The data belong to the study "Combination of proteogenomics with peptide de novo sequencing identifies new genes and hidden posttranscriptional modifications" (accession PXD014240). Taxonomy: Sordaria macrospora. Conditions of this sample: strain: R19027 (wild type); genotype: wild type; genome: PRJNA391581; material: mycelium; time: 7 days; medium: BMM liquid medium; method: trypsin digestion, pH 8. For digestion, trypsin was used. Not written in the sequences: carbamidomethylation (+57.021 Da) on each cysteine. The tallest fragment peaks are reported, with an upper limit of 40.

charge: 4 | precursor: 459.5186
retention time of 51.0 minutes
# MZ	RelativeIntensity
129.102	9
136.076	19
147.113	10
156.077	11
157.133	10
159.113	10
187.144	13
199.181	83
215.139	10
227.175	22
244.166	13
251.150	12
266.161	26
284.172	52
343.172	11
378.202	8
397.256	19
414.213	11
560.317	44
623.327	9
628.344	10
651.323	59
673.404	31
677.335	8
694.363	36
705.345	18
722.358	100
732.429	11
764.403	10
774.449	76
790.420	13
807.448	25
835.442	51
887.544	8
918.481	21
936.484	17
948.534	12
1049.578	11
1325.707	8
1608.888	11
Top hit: LLADRPPNALTLYIHK
Confidence: 99%
Alternative assignments: n/a
PTMs: none
Theoretical neutral mass: 1834.0465 Da
Backbone bonds with an ion: 8 of 15
Source protein: General negative regulator of transcription subunit 1 (SMACR_03402, A0A8S8ZQ14)
Organism: Sordaria macrospora
Neutral mass: 1834.045 Da
Order not fixed by the main ion series: A3-A9
Explained peaks:
147.113  y1 +K
284.172  y2 +H
397.256  y3 +I
560.317  y4 +Y
673.404  y5 +L
774.449  y6 +T
887.544  y7 +L
1608.888  y14
227.175  b2 +LL
948.534  b9
129.102  y1-H2O
266.161  y2-H2O
199.181  a2
187.144  internal LT-CO
215.139  internal LT
251.150  internal IH
343.172  internal ADR
378.202  internal TLY
414.213  internal YIH
136.076  immonium Y